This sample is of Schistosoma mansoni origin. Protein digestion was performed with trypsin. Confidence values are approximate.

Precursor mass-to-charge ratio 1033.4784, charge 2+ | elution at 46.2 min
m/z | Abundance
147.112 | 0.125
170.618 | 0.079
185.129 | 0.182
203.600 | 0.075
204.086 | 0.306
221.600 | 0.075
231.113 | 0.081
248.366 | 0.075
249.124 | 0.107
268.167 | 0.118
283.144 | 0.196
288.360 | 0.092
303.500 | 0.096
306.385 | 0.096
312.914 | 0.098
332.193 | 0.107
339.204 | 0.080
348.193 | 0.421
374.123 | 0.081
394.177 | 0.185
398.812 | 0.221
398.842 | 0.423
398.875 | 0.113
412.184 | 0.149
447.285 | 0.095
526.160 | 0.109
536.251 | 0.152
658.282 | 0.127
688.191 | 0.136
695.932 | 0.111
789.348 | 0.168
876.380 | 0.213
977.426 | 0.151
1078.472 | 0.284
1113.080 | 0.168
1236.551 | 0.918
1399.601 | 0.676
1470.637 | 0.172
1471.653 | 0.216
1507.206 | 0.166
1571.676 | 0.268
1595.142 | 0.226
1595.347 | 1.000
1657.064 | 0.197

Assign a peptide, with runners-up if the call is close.
* LAYFTAYGTTTSNNNDGQK: 99%

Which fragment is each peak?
{"y12": 1236.551, "y13": 1399.601, "b3": 348.193, "y10": 1078.472, "y15": 1571.676, "y14 iso1": 1471.653, "y8": 876.380, "internal-YFT-H2O": 394.177, "b2": 185.129, "y14": 1470.637, "y7": 789.348, "y9": 977.426, "internal-YFT": 412.184, "y6-NH3": 658.282, "y1": 147.112, "internal-FT": 249.124, "y3": 332.193, "internal-FT-H2O": 231.113}

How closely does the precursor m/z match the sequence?
Computed m/z 1033.4767, giving +1.6 ppm error.